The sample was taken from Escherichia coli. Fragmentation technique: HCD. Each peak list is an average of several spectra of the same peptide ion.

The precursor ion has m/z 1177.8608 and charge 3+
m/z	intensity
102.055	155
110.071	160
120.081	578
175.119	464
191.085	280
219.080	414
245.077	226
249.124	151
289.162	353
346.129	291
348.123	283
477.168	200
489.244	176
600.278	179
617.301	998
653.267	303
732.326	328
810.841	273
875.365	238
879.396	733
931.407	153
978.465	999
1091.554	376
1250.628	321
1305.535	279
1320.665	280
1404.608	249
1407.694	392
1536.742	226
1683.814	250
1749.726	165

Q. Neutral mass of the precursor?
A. 3530.561 Da = 3 × (m/z − 1.00728).

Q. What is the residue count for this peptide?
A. It contains 32 residues.

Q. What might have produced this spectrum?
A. M(+15.99)AEEFGLHGGMEVTDEVFESAASIVFDQAENR
Probability correct: 99%

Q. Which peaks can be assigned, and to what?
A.
* 102.055 = immonium E
* 110.071 = immonium H
* 120.081 = immonium F
* 175.119 = y1
* 191.085 = a2
* 219.080 = b2
* 245.077 = int. DE
* 289.162 = y2
* 346.129 = int. TDE
* 348.123 = b3
* 477.168 = b4
* 489.244 = y4
* 600.278 = y5-NH3
* 617.301 = y5
* 653.267 = b12^2+
* 732.326 = y6
* 810.841 = b15^2+
* 875.365 = b16^2+
* 879.396 = y7
* 931.407 = b8
* 978.465 = y8
* 1091.554 = y9
* 1305.535 = b12
* 1320.665 = y12
* 1404.608 = b13
* 1407.694 = y13
* 1536.742 = y14
* 1683.814 = y15
* 1749.726 = b16

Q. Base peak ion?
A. m/z 978.465 is labelled y8, which refers to the last 8 residues (VFDQAENR), charge 1+.

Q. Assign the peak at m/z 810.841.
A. The signal at m/z 810.841 is annotated b15^2+: the first 15 residues (MAEEFGLHGGMEVTD), charge 2+.